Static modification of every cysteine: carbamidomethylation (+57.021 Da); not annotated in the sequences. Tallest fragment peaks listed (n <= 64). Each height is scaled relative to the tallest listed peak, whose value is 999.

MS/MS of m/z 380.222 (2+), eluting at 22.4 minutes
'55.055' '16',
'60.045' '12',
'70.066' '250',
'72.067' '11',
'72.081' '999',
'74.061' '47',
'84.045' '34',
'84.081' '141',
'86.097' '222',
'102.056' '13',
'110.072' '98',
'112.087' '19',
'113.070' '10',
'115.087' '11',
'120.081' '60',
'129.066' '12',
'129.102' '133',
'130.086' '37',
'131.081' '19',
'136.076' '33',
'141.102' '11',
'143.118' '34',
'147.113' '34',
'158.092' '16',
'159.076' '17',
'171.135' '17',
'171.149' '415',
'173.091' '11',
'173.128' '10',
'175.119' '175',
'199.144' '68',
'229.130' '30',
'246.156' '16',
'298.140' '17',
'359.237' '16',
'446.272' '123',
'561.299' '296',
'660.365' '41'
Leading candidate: VVDSLAR [firm, 99%]
Modified residues: none
Theoretical neutral mass: 758.4287 Da
Matched intensity: 70%
Cleavages seen: 6 of 6
Source protein: ATP synthase subunit alpha (atpA, G9FIC2)
Protein positions: 108-114
Species: Phaeocystis antarctica
Measured neutral mass: 758.429 Da
Stretches of unproven order: none
Interpreted peaks:
ion	m/z
S immonium	60.045
V immonium	72.081
L/I immonium	86.097
R-NH3 immonium	112.087
y1-NH3	158.092
a2	171.149
y1	175.119
b2	199.144
y2-NH3	229.130
y2	246.156
y3	359.237
y4	446.272
y5	561.299
y6	660.365

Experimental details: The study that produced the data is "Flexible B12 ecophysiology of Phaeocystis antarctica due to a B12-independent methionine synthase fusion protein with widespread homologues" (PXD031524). organism=Phaeocystis antarctica. The peptides result from digestion with trypsin. The mass spectrometer was Q Exactive.